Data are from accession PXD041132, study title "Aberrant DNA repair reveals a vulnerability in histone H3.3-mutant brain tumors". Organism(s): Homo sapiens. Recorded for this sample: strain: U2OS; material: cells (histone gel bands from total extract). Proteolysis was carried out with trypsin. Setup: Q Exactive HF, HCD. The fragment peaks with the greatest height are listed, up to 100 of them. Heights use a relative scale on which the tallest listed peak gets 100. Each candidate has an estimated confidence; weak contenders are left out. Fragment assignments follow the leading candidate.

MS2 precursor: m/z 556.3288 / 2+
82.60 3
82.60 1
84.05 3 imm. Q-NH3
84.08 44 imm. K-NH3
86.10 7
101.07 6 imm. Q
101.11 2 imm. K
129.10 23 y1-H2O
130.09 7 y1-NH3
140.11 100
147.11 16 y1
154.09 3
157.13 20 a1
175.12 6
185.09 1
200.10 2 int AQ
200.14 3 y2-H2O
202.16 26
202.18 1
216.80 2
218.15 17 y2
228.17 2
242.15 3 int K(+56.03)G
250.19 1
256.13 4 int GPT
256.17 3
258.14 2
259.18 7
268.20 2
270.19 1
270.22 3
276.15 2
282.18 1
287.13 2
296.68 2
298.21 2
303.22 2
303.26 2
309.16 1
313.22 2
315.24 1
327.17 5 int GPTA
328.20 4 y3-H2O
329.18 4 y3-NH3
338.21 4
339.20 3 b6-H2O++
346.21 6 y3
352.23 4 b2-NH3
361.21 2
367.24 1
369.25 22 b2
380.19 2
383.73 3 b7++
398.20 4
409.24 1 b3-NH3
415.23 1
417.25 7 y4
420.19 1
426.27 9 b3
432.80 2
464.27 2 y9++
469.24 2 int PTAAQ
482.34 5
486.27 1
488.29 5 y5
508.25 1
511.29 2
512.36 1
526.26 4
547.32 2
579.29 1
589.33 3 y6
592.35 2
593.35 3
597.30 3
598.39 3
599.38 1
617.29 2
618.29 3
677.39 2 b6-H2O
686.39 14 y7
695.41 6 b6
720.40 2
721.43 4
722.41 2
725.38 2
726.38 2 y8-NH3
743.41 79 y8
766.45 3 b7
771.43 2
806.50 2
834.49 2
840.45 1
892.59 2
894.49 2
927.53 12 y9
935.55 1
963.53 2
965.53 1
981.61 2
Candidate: K(+56.03)K(+56.03)GPTAAQAK (65%) / (+56.03)-KK(+56.03)GPTAAQAK (25%)
Localization is not certain.
Protein's organism: Homo sapiens